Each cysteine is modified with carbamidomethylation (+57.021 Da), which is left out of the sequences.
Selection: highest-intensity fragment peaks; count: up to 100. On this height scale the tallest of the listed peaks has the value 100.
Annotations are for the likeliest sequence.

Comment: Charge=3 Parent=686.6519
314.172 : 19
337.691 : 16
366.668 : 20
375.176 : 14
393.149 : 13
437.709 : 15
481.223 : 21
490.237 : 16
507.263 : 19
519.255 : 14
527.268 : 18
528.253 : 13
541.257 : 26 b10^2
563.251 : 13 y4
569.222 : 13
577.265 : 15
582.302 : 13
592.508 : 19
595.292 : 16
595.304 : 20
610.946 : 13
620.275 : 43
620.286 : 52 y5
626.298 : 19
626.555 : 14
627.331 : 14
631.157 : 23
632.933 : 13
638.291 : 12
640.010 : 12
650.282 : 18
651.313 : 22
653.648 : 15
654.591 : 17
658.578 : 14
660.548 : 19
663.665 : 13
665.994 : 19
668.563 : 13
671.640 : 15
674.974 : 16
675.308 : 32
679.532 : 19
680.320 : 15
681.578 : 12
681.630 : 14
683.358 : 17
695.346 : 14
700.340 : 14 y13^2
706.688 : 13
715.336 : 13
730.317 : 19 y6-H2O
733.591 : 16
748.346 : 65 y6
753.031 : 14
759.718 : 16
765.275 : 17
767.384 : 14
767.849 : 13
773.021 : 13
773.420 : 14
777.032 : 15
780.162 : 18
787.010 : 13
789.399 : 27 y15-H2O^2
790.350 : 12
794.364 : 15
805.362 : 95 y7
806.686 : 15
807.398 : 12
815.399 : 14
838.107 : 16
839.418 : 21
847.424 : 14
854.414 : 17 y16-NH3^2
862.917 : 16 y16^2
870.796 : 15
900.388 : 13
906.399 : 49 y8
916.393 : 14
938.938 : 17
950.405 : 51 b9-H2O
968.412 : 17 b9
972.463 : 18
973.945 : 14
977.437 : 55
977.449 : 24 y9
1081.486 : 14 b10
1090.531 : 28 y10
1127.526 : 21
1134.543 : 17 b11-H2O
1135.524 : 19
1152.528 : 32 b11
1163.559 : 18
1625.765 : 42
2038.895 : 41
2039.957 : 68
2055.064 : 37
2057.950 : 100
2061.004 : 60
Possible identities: {"EGM[Oxidation]EPVHTAIATGQGCEVR": 0.99}
Modified residues: oxidation on M3; Molecular formula: C83H136N26O31S2; Precursor mass error: +1.6 ppm; Matched intensity: 26%; Backbone bonds with an ion: 9 of 18; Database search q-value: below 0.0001; Species: Chryseobacterium nematophagum; Residues whose order the peaks leave open: E1-M3, E4-V6, H7-A9, C16-R19

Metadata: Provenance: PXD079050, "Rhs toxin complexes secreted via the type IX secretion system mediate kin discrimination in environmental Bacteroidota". Sampled organism(s): Chryseobacterium nematophagum. Sample conditions: material: culture supernatant (secreted proteins); genotype: wild type; time: overnight culture; extract: TCA precipitation. Proteins were proteolysed with trypsin. Data were collected on timsTOF HT.